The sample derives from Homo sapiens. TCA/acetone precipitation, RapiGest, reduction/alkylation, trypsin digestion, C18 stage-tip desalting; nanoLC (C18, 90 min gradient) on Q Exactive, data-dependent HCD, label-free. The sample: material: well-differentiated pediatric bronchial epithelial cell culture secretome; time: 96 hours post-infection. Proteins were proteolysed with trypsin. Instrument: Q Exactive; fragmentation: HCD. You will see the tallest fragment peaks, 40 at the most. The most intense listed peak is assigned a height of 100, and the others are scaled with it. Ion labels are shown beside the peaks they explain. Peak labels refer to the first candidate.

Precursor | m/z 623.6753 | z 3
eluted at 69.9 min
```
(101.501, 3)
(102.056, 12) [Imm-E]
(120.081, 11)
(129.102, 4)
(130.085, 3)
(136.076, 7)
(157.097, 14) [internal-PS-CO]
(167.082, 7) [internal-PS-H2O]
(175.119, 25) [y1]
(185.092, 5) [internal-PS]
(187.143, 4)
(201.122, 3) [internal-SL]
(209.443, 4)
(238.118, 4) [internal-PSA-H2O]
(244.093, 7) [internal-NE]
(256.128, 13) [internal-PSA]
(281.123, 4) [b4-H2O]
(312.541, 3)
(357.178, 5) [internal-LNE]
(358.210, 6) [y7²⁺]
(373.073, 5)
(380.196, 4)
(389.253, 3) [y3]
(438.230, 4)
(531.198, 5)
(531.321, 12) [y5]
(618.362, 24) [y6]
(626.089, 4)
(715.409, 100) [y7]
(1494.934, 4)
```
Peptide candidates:
1) GGPSLSSVLNELPSAATLR	90%
Mods: none | Molecular formula: C80H137N23O28 | Calculated monoisotopic mass: 1868.0003 Da | Error: +2.0 ppm | Share of listed intensity explained: 79% | Organism: Homo sapiens | Neutral mass: 1868.004 Da | Residues the ladder does not order: G1-L12, T17-L18